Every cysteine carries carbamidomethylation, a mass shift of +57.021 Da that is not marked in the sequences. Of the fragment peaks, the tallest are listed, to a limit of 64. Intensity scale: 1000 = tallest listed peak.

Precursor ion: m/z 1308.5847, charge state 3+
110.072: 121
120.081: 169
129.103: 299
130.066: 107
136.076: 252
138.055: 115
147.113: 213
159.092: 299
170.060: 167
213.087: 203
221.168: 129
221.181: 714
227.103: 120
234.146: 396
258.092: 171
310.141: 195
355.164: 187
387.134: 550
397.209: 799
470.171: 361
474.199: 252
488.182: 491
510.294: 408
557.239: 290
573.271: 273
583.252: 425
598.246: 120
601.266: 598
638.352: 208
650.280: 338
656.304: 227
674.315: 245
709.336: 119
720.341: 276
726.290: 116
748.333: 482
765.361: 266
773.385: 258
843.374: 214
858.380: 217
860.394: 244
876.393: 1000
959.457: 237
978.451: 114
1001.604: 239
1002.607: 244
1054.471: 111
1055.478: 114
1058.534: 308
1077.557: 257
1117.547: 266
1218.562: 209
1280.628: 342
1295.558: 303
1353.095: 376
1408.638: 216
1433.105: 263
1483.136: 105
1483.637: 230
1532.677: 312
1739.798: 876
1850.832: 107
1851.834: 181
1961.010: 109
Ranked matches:
1. WPDFNTVVVCPQEQDMTDDLDHYTNTYQIYSK picked at isotope +1, probability 0.90
Modifications: only the fixed ones
Formula: C173H248N42O59S2
Theoretical neutral mass: 3921.7138 Da
Backbone bonds with an ion: 13 of 31
From protein: Glycine N-acyltransferase (GLYAT, Q6IB77)
Location: 50-81
Species: Homo sapiens
Order not fixed by the main ion series: W1-V7, P11-D15, M16-D21, T24-Y27
Fragment matches:
397.209 y3
510.294 y4
234.146 y2
1353.095 y22++
1280.628 y10
1058.534 b9
1295.558 y21-H2O++
129.103 y1-H2O
159.092 imm. W
1117.547 y9
1433.105 y23++
136.076 imm. Y
474.199 int PDFN
674.315 int PDFNTV
860.394 b7
959.457 b8
843.374 b7-NH3
147.113 y1
1218.562 b10
638.352 y5
355.164 int PQE
120.081 imm. F
110.072 imm. H
598.246 int PQEQD
709.336 y11++
1054.471 y17++

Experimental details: The material is from Homo sapiens. Proteolytic enzyme: trypsin. Fragmentation | HCD.